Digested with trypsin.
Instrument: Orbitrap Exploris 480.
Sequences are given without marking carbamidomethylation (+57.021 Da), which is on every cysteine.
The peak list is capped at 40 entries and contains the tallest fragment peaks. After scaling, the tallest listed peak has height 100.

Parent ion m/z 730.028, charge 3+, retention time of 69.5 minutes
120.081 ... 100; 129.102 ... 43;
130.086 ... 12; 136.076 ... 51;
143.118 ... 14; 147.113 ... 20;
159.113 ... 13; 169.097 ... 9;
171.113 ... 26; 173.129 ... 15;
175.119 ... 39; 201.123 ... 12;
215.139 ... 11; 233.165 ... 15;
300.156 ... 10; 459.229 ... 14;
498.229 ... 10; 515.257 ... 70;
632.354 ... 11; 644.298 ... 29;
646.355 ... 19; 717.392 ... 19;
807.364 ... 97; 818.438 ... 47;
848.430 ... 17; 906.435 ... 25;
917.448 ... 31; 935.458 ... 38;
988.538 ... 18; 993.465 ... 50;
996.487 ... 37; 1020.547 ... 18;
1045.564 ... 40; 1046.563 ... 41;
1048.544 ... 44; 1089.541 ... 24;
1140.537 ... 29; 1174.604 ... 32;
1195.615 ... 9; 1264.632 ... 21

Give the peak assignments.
{"y1 +R": 175.119, "y4 +PQD": 515.257, "y5 +E": 644.298, "y6 +Y": 807.364, "y7 +V": 906.435, "y8 +S": 993.465, "y9 +F": 1140.537, "b6": 632.354, "b8 +SE": 848.430, "b9 +S": 935.458, "b10 +L": 1048.544, "b11 +F": 1195.615, "y4-NH3": 498.229, "b9-H2O": 917.448, "b9-H2O++": 459.229, "b12-H2O": 1264.632, "a10": 1020.547, "int(VT-CO)": 173.129, "int(VT)": 201.123, "immonium F": 120.081, "immonium Y": 136.076}

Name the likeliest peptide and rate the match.
FRVTGASESLFSVYEPQDR (confidence 0.99)
Likely co-fragmented peptide: LGIEGGITAGDVTVR [z=2] - b2 171.113, y6 646.355, y7 717.392, y8 818.438, y10 988.538, y11 1045.564, y12 1174.604